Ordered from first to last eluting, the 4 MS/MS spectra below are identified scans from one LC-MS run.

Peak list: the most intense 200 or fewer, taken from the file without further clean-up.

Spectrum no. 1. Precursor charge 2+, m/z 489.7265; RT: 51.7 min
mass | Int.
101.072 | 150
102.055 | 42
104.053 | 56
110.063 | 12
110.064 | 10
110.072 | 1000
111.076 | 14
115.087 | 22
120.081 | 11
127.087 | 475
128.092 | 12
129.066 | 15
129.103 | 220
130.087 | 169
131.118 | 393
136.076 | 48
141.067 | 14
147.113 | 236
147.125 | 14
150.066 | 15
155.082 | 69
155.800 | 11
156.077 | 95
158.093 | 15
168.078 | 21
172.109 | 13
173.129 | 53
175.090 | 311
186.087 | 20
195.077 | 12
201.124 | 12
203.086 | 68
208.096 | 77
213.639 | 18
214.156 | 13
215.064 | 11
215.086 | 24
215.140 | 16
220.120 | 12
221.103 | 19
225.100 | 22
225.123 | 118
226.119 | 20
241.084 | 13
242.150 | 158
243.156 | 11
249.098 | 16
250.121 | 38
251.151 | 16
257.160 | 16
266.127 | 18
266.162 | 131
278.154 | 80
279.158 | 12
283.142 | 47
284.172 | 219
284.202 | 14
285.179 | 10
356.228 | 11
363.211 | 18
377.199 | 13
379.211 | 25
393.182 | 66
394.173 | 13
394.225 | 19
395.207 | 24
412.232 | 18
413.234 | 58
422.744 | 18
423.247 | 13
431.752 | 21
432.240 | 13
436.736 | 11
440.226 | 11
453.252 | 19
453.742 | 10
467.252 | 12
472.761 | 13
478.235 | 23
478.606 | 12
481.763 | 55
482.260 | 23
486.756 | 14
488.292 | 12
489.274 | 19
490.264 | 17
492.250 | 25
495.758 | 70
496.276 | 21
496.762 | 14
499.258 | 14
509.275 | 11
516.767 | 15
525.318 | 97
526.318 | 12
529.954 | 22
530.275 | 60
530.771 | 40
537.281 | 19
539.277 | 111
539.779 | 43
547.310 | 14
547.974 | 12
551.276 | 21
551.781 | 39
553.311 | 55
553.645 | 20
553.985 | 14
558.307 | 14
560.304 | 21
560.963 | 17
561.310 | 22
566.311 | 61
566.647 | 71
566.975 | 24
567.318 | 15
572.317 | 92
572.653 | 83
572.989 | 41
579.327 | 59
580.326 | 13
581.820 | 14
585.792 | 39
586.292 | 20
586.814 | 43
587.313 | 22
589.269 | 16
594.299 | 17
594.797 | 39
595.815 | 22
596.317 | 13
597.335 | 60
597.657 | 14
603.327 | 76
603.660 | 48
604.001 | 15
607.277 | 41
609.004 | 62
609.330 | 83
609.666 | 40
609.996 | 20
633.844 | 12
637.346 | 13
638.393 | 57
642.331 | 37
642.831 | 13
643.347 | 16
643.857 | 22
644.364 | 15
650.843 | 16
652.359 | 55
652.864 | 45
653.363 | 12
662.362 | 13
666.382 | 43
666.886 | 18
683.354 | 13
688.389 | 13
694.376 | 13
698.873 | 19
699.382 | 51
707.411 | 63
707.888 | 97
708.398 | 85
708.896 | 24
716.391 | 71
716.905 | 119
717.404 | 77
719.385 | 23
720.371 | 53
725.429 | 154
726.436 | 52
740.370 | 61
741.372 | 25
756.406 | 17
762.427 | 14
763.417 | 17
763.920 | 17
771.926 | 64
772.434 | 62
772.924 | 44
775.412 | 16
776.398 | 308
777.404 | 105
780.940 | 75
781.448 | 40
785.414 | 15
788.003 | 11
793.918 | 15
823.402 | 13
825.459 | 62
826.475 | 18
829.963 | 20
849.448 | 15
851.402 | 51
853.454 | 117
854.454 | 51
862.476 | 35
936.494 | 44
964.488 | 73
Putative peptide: EELEDICK
ID confidence: 0.90
Could also be: none
Matched intensity: 9%
Source protein: Spliceosome associated factor 3, U4/U6 recycling protein (Sart3, Q9JLI8)
Taxon: Mus musculus
Marked peaks:
m/z 102.055: a1
m/z 129.103: y1-H2O
m/z 130.087: y1-NH3
m/z 147.113: y1
m/z 241.084: b2-H2O
m/z 250.121: y2
m/z 363.211: y3
m/z 478.235: y4
m/z 589.269: y5-H2O
m/z 607.277: y5
m/z 720.371: y6

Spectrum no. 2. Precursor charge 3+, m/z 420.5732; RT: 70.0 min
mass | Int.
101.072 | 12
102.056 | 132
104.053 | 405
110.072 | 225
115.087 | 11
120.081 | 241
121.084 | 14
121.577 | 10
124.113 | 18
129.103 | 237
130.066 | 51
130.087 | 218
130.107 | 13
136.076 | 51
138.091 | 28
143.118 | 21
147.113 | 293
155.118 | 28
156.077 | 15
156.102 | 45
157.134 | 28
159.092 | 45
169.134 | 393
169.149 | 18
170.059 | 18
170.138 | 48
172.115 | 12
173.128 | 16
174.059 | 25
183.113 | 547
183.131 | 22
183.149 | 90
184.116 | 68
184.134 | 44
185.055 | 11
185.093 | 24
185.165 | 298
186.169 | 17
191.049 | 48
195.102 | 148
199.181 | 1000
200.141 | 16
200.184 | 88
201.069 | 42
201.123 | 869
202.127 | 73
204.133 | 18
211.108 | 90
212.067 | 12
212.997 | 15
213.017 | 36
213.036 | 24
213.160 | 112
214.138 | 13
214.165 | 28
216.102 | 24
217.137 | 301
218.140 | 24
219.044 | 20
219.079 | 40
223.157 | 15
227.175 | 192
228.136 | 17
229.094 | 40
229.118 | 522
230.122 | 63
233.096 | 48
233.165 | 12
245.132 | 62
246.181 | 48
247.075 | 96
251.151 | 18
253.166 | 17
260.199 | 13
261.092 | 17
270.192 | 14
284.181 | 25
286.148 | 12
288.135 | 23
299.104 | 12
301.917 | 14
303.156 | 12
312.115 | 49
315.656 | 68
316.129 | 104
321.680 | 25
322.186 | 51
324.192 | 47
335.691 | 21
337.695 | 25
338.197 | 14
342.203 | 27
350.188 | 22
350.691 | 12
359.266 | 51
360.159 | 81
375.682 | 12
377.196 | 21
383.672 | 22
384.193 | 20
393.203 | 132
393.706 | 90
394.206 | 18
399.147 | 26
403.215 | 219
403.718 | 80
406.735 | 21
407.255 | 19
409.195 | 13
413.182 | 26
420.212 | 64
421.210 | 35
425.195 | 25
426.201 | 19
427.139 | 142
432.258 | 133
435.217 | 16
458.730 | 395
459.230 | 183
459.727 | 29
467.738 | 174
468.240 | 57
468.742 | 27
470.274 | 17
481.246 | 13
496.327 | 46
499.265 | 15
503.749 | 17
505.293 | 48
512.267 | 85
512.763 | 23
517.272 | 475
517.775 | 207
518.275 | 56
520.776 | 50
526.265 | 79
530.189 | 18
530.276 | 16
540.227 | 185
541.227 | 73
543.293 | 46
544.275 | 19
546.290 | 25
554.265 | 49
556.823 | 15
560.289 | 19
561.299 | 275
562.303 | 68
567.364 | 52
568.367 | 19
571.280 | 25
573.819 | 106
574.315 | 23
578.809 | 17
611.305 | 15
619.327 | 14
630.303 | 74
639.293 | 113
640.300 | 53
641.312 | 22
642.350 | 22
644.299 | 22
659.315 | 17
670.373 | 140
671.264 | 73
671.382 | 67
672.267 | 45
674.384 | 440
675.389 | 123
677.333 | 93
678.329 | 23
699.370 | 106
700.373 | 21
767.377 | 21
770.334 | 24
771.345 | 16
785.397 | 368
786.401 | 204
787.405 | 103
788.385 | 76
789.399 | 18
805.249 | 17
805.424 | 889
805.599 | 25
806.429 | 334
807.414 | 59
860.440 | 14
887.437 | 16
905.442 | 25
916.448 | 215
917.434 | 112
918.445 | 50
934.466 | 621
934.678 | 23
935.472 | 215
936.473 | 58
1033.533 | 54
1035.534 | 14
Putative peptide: LIVEMLEREK
ID confidence: 0.99
Could also be: none
Matched intensity: 52%
Source protein: Microtubule-actin cross-linking factor 1, isoforms 1/2/3/4 (Macf1, Q9QXZ0)
Taxon: Mus musculus
Marked peaks:
m/z 102.056: imm. E
m/z 104.053: imm. M
m/z 129.103: y1-H2O
m/z 130.066: y2-NH3²⁺
m/z 130.087: y1-NH3
m/z 130.107: y1-H2O isotope
m/z 147.113: y1
m/z 185.165: int. IV-CO
m/z 186.169: int. IV-CO isotope
m/z 199.181: a2
m/z 200.184: a2 isotope
m/z 213.160: int. IV
m/z 214.165: int. IV isotope
m/z 217.137: int. ML-CO
m/z 218.140: int. ML-CO isotope
m/z 227.175: b2
m/z 233.096: int. EM-CO
m/z 245.132: int. ML
m/z 261.092: int. EM
m/z 337.695: y5²⁺
m/z 338.197: y5²⁺ isotope
m/z 360.159: int. VEM
m/z 403.215: y6²⁺
m/z 403.718: y6²⁺ isotope
m/z 432.258: y3
m/z 458.730: y7-H2O²⁺
m/z 459.230: y7-H2O²⁺ isotope
m/z 467.738: y7²⁺
m/z 468.240: y7²⁺ isotope
m/z 468.742: y7²⁺ 2nd isotope
m/z 517.272: y8²⁺
m/z 517.775: y8²⁺ isotope
m/z 518.275: y8²⁺ 2nd isotope
m/z 530.276: int. MLER
m/z 543.293: y4-H2O
m/z 544.275: y4-NH3
m/z 561.299: y4
m/z 562.303: y4 isotope
m/z 573.819: y9²⁺
m/z 574.315: y9²⁺ isotope
m/z 674.384: y5
m/z 675.389: y5 isotope
m/z 805.424: y6
m/z 806.429: y6 isotope
m/z 916.448: y7-H2O
m/z 917.434: y7-NH3
m/z 918.445: y7-NH3 isotope
m/z 934.466: y7
m/z 935.472: y7 isotope
m/z 936.473: y7 2nd isotope
m/z 1033.533: y8
Probably co-isolated: EVLMDCAHLVK/3 at m/z 419.88, with b2 229.118, y2 246.181, b3 342.203, y3 359.266, y4 496.327, y5 567.364, y6 670.373, y7 785.397

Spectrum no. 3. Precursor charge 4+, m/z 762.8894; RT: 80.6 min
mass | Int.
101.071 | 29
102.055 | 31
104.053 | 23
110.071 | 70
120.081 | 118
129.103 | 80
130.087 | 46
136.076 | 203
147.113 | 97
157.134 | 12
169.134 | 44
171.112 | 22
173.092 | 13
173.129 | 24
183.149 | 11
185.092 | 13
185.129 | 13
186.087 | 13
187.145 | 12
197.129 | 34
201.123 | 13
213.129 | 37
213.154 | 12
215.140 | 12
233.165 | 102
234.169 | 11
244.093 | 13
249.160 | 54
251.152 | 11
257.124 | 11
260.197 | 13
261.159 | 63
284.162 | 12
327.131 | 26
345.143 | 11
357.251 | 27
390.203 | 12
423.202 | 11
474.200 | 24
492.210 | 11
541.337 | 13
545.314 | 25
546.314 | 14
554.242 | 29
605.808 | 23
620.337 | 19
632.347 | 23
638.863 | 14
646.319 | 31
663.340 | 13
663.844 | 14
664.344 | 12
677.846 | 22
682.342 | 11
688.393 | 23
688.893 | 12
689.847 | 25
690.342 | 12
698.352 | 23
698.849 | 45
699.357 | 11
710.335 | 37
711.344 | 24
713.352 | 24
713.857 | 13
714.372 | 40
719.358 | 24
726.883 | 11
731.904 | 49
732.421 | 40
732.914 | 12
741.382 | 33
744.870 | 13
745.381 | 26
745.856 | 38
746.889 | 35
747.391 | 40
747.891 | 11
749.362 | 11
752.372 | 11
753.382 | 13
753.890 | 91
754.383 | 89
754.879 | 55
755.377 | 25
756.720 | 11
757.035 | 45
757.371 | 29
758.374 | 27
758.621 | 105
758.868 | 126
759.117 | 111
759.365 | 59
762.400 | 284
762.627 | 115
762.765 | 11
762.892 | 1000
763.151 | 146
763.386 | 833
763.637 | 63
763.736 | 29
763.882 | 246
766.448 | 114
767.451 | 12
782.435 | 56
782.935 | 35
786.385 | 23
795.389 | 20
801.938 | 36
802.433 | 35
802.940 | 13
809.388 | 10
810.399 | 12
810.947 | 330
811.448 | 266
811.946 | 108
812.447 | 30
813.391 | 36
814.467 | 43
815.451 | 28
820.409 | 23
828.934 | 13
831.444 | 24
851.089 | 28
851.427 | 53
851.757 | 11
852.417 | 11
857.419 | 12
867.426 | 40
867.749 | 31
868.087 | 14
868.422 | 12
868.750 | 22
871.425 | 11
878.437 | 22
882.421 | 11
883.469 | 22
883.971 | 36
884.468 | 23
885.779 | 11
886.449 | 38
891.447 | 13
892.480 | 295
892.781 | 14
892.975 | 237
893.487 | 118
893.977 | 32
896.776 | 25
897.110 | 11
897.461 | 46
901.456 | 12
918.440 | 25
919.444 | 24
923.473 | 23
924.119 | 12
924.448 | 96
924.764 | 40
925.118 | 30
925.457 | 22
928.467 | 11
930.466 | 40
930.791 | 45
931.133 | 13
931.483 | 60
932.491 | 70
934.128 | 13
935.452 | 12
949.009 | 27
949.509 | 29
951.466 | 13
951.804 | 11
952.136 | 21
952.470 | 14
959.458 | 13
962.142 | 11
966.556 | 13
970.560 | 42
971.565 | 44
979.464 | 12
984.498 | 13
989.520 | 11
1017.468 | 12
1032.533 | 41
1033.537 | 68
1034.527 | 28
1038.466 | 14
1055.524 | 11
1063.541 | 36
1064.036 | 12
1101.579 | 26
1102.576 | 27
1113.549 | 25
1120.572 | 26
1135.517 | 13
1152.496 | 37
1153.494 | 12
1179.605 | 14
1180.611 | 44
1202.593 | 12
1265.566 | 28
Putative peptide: FIEAGQYNDNLYGTSVQSVRFVAERGK
ID confidence: 0.99
Could also be: none
Matched intensity: 33%
Source protein: Disks large homolog 2 (Dlg2, Q91XM9)
Taxon: Mus musculus
Marked peaks:
m/z 101.071: imm. Q
m/z 102.055: imm. E
m/z 120.081: imm. F
m/z 129.103: y1-H2O
m/z 130.087: y1-NH3
m/z 136.076: imm. Y
m/z 147.113: y1
m/z 233.165: a2
m/z 234.169: a2 isotope
m/z 257.124: int. AGQ
m/z 261.159: b2
m/z 390.203: b3
m/z 638.863: y11²⁺
m/z 646.319: b6
m/z 688.393: y12²⁺
m/z 688.893: y12²⁺ isotope
m/z 731.904: y13²⁺
m/z 747.391: y20³⁺
m/z 758.621: precursor-NH3⁴⁺
m/z 758.868: precursor-NH3⁴⁺ isotope
m/z 759.117: precursor-NH3⁴⁺ 2nd isotope
m/z 759.365: precursor-NH3⁴⁺ 3rd isotope
m/z 782.435: y14²⁺
m/z 782.935: y14²⁺ isotope
m/z 801.938: y15-H2O²⁺
m/z 802.433: y15-H2O²⁺ isotope
m/z 802.940: y15-H2O²⁺ 2nd isotope
m/z 809.388: b7
m/z 810.947: y15²⁺
m/z 811.448: y15²⁺ isotope
m/z 811.946: y15²⁺ 2nd isotope
m/z 812.447: y15²⁺ 3rd isotope
m/z 883.469: y16-H2O²⁺
m/z 883.971: y16-NH3²⁺
m/z 884.468: y16-NH3²⁺ isotope
m/z 892.480: y16²⁺
m/z 892.975: y16²⁺ isotope
m/z 949.009: y17²⁺
m/z 949.509: y17²⁺ isotope
m/z 1038.466: b9
m/z 1063.541: y19²⁺
m/z 1064.036: y19²⁺ isotope
m/z 1113.549: b20-NH3²⁺
m/z 1120.572: y20²⁺
m/z 1152.496: b10
m/z 1153.494: b10 isotope
m/z 1265.566: b11

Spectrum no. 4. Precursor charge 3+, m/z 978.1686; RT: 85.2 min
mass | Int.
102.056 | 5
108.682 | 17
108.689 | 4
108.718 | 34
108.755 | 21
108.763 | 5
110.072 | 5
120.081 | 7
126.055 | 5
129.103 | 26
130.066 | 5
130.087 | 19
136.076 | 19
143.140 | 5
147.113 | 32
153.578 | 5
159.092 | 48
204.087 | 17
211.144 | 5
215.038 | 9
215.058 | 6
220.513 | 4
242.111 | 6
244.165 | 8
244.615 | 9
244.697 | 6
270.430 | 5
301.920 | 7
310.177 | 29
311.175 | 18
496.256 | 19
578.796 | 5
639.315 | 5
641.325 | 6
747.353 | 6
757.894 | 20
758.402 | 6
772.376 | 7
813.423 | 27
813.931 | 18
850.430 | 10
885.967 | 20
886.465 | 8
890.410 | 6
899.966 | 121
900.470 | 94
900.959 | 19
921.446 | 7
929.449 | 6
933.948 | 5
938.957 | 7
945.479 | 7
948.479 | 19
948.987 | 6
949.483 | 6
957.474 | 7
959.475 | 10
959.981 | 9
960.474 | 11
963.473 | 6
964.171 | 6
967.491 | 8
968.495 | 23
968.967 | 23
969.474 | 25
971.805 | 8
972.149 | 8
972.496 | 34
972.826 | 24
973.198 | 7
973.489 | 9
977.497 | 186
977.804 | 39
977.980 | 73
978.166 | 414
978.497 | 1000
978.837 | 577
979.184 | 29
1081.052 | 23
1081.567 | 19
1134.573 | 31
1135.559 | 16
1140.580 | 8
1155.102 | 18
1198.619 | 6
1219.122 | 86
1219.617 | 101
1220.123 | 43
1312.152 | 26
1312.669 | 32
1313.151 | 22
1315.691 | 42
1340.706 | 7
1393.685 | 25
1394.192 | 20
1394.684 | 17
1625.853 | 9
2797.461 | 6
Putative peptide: SGTVTPGRSGLIRCEGAGVPPPAFEWYK
ID confidence: 0.90
Could also be: none
Matched intensity: 75%
Source protein: Neuronal growth regulator 1 (Negr1, Q80Z24)
Taxon: Mus musculus
Marked peaks:
m/z 102.056: imm. E
m/z 120.081: imm. F
m/z 129.103: y1-H2O
m/z 130.087: y1-NH3
m/z 136.076: imm. Y
m/z 147.113: y1
m/z 159.092: imm. W
m/z 310.177: y2
m/z 496.256: y3
m/z 639.315: int. PPPAFE
m/z 757.894: b15²⁺
m/z 758.402: b15²⁺ isotope
m/z 772.376: y5
m/z 813.423: b17-NH3²⁺
m/z 813.931: b17-NH3²⁺ isotope
m/z 850.430: b18²⁺
m/z 899.966: b19²⁺
m/z 900.470: b19²⁺ isotope
m/z 948.479: b20²⁺
m/z 948.987: b20²⁺ isotope
m/z 949.483: b20²⁺ 2nd isotope
m/z 972.496: precursor-NH3³⁺
m/z 972.826: precursor-NH3³⁺ isotope
m/z 978.166: precursor³⁺
m/z 978.497: precursor³⁺ isotope
m/z 978.837: precursor³⁺ 2nd isotope
m/z 1081.052: b23²⁺
m/z 1134.573: y9
m/z 1219.122: b25²⁺
m/z 1219.617: b25²⁺ isotope
m/z 1220.123: b25²⁺ 2nd isotope
m/z 1312.152: b26²⁺
m/z 1393.685: b27²⁺
m/z 1394.192: b27²⁺ isotope
m/z 1394.684: b27²⁺ 2nd isotope

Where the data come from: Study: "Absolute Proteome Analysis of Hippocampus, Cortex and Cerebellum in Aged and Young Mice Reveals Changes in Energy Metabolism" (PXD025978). The biological material was derived from Mus musculus. Label-free total protein approach proteomics comparing young (1 month) and aged (22 month) mouse brains. Hippocampus, frontal cortex and cerebellum from five animals per age group were analysed to assess age-related changes in energy metabolism and neurotransmission proteins. Peptides were generated by digestion with trypsin. Data were collected with HCD fragmentation on Q Exactive HF.